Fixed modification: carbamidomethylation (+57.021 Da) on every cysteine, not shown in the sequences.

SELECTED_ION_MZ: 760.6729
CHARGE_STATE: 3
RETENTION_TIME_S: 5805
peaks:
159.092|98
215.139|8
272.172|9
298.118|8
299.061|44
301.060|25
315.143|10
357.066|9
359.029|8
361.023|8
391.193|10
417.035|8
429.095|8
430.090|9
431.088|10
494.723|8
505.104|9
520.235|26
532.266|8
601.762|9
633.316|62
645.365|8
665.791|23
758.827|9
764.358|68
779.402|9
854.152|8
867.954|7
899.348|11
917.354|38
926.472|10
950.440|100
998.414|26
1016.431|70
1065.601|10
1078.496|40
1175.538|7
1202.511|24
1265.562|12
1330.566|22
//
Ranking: {"EEGDRSQDVWQWMLESER": 0.90}
PTMs: none | Chemical formula: C96H142N28O35S | Precursor error: +2.4 ppm | Explained intensity: 72% | Bonds covered: 8 of 17 | Taxon: Homo sapiens | Precursor neutral mass: 2278.997 Da
Interpreted peaks: [(391.193, "y3"), (520.235, "y4"), (633.316, "y5"), (764.358, "y6"), (950.440, "y7"), (1078.496, "y8"), (917.354, "b8"), (1016.431, "b9"), (1202.511, "b10"), (601.762, "b10++"), (1330.566, "b11"), (665.791, "b11++"), (758.827, "b12++"), (899.348, "b8-H2O"), (998.414, "b9-H2O"), (315.143, "int(WQ)"), (159.092, "imm. W")]

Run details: Sample origin: Homo sapiens. Digestion was done with trypsin. Fragmentation was done with HCD.